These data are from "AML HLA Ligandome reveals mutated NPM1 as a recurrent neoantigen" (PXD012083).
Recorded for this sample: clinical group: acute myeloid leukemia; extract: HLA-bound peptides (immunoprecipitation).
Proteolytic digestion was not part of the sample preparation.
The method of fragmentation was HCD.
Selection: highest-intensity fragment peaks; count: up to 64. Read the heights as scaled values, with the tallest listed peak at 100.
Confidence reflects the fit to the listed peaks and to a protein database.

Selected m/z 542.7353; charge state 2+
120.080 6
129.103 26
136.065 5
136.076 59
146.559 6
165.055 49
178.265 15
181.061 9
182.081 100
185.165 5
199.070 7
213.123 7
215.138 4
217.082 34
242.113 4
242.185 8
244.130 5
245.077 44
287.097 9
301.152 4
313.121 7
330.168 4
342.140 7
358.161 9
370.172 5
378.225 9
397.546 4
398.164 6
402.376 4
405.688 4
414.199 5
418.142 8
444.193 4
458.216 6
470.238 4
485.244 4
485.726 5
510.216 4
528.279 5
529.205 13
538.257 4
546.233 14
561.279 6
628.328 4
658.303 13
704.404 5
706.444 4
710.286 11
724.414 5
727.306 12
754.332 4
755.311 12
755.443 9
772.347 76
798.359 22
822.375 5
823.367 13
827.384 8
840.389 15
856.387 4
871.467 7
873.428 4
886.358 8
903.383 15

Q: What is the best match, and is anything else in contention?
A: DELKGDNMY - 0.99

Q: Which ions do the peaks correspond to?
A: 182.081 y1; 772.347 b7; 136.076 Imm-Y; 245.077 b2; 217.082 a2; 840.389 y7; 903.383 b8; 823.367 y7-17; 658.303 b6; 727.306 y6; 710.286 y6-17; 358.161 b3; 287.097 int GDN; 886.358 b8-17; 242.185 int LK; 418.142 int GDNM; 313.121 y2; 822.375 y7-18; 330.168 a3; 754.332 b7-18; 301.152 int KGD

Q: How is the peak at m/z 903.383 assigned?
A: The identity of the m/z 903.383 peak is b8: the first 8 residues (DELKGDNM), charge 1+.

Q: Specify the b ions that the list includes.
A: b2, b3, b6, b7 and b8.

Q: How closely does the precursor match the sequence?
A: Computed m/z 542.7344, giving +1.6 ppm error.